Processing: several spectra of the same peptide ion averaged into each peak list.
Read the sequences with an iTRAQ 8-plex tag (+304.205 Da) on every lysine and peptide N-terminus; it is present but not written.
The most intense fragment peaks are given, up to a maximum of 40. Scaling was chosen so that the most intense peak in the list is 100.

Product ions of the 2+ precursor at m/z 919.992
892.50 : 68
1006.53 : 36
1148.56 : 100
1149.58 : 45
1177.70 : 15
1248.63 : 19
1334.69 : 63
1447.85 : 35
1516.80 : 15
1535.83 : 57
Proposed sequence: SLSVAADSAATESLGR
Assignment confidence: 0.90
Lower-ranked matches: nothing close
Modified residues: only the fixed ones | Formula: C69[13C]7H131N22[15N]O29 | Theoretical neutral mass: 1837.9688 Da | Bonds covered: 5 of 15 | Organism: Arabidopsis thaliana | Residues the ladder does not order: S3-V4, D7-A10, T11-R16
Peaks accounted for:
1006.53	y10
1148.56	y12
1149.58	y12 M+1
1177.70	b10
1334.69	y14
1447.85	y15

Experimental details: Sample organism: Arabidopsis thaliana. The fragments were produced by CID. Fragments were measured at unit resolution, so match them within 0.5 m/z.